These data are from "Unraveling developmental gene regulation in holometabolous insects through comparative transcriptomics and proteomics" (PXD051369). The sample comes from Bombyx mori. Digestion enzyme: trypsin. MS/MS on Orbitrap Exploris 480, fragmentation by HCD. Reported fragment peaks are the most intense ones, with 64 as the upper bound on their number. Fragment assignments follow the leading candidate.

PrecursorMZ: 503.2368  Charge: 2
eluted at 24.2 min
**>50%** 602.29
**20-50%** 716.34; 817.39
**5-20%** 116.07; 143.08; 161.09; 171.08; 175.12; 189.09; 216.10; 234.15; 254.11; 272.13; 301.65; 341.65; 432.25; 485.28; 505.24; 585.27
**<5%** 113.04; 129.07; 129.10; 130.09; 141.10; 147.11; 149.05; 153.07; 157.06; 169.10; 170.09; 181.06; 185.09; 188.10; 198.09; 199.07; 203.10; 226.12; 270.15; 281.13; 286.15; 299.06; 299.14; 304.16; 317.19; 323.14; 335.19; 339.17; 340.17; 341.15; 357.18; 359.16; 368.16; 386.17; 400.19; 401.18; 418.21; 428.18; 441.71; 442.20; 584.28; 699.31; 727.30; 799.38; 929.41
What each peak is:
602.29 → y5+
817.39 → y7+
716.34 → y6+
161.09 → a2+
189.09 → b2+
171.08 → b2-H2O+
272.13 → b3-H2O+
301.65 → y5++
175.12 → y1+
505.24 → y4+
216.10 → internal TN
585.27 → y5-NH3+
198.09 → internal TN-H2O
584.28 → y5-H2O+
418.21 → y3+
185.09 → internal PS
188.10 → internal TN-CO
401.18 → y3-NH3+
699.31 → y6-NH3+
304.16 → y2+
386.17 → b4-H2O+
281.13 → internal NPS-H2O
428.18 → internal PSNE
299.14 → internal NPS
286.15 → y2-H2O+
203.10 → internal TT
799.38 → y7-H2O+
Assignment: STTNPSNER, 0.99
Mods: none; Elemental formula: C38H64N14O18; Mass error: +6.7 ppm; Intensity explained: 68%; Bonds covered: 7 of 8; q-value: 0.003; Order taken from the database: S1-T2